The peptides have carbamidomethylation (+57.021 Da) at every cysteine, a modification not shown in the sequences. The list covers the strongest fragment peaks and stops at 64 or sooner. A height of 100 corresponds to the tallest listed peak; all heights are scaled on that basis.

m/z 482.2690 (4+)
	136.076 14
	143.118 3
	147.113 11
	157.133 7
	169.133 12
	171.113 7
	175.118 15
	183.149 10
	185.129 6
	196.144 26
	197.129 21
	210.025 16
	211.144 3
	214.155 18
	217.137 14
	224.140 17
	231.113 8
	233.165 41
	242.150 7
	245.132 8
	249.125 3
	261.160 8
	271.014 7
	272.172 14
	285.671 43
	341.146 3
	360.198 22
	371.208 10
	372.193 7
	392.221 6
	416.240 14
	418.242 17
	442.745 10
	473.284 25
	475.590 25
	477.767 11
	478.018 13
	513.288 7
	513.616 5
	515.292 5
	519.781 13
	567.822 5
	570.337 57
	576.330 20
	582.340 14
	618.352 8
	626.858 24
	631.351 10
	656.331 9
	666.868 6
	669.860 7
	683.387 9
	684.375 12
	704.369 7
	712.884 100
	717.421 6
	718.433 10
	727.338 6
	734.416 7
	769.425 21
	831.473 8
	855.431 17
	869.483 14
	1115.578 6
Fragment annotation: 712.88 [y13 2+] | 570.34 [y5] | 285.67 [y5 2+] | 233.17 [internal LF-CO] | 475.59 [y13 3+] | 473.28 [y4] | 626.86 [y11 2+] | 360.20 [y3] | 769.43 [y14 2+] | 576.33 [y10 2+] | 214.16 [a2] | 855.43 [b8-NH3] | 418.24 [y11 3+] | 224.14 [b2-H2O] | 175.12 [y1] | 478.02 [parent-NH3 4+] | 684.38 [y12 2+] | 477.77 [parent-H2O 4+] | 183.15 [internal PL-CO] | 371.21 [b3-H2O] | 656.33 [b6-H2O] | 261.16 [internal LF] | 618.35 [y11-NH3 2+] | 242.15 [b2] | 513.29 [y14 3+] | 669.86 [b12-H2O 2+] | 372.19 [b3-NH3] | 171.11 [internal IG] | 704.37 [y13-NH3 2+] | 567.82 [y10-NH3 2+] | 143.12 [internal IG-CO] | 211.14 [internal PL]
Best candidate: QLFIGDTPREAKPLNAR
Confidence: 99%
Other contenders: none in contention
Matched intensity: 65% | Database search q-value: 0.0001 | Observed mass: 1925.047 Da

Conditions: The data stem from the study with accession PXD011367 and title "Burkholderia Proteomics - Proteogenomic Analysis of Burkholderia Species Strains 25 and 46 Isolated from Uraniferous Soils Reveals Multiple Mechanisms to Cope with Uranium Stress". Sample origin: Burkholderia sp. H5.7(2011). Recorded for this sample: strain: SRS-46; genome: SAMN08567954; material: cells; treatment: uranyl nitrate; dose: 1000 µM uranium; time: 1 day; medium: 4 M medium with 0.04% yeast extract. The peptides come from proteins digested with trypsin. The instrument was Q Exactive.